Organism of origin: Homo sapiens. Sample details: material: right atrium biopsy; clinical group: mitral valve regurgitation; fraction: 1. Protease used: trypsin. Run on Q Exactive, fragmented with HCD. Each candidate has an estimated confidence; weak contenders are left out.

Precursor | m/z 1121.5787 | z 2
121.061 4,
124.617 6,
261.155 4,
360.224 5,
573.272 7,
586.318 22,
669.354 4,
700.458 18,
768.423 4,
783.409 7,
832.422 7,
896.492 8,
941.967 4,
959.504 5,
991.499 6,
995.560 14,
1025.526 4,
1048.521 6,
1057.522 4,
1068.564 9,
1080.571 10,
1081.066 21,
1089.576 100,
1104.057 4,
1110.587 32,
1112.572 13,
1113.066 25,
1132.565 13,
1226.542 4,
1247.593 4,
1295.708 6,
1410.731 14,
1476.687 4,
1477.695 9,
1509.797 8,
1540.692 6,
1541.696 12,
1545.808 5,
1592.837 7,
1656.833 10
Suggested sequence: NRSNTPILVDGKDVM[+15.9949]PEVNK, secure, 99%
Modified residues: oxidation on M15
Formula: C94H160N28O33S
Calculated monoisotopic mass: 2241.1423 Da
Mass error: +0.2 ppm
Cleavages seen: 12 of 19
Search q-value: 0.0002
Organism: Homo sapiens
Peak annotations: 261.155 y2, 360.224 y3, 573.272 b5, 586.318 y5, 669.354 y6-CH4SO, 768.423 y7-CH4SO, 783.409 b7, 832.422 y7, 896.492 b8, 941.967 b17²⁺, 991.499 b18²⁺, 995.560 b9, 1048.521 b19²⁺, 1068.564 y10-CH4SO, 1089.576 precursor-CH4SO²⁺, 1110.587 b10, 1112.572 precursor-H2O²⁺, 1113.066 precursor-NH3²⁺, 1132.565 y10, 1247.593 y11, 1295.708 b12, 1410.731 b13, 1509.797 b14, 1592.837 b15-CH4SO, 1656.833 b15